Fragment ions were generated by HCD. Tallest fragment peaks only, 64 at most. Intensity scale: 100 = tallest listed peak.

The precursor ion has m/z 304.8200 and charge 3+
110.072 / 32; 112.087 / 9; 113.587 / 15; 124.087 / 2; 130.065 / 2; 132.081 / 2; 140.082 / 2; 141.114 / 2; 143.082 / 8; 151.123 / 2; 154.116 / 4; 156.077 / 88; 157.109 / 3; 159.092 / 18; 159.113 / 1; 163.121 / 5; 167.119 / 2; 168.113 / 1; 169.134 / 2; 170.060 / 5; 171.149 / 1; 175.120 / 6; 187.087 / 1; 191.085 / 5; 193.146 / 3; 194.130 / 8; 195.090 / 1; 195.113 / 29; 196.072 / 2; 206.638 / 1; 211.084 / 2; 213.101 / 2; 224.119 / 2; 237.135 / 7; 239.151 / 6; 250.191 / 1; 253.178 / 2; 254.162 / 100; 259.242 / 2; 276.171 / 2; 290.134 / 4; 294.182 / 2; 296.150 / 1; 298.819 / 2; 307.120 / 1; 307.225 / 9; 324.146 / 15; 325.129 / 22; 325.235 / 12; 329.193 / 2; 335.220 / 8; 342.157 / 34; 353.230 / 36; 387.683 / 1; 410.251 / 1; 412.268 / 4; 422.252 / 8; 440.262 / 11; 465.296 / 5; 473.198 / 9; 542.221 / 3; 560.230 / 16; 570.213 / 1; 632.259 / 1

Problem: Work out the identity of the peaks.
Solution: 156.077 is y1, 342.157 is y2, 473.198 is y3, 560.230 is y4, 254.162 is b2, 353.230 is b3, 440.262 is b4, 324.146 is y2-H2O, 542.221 is y4-H2O, 237.135 is b2-NH3, 335.220 is b3-H2O, 168.113 is b3-H2O(2+), 422.252 is b4-H2O, 325.235 is a3, 412.268 is a4, 298.819 is parent-H2O(3+), 110.072 is immonium H, 112.087 is immonium R-NH3, 159.092 is immonium W

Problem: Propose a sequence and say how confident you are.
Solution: RPVSMWH
Match confidence: 0.90
Not ruled out: none close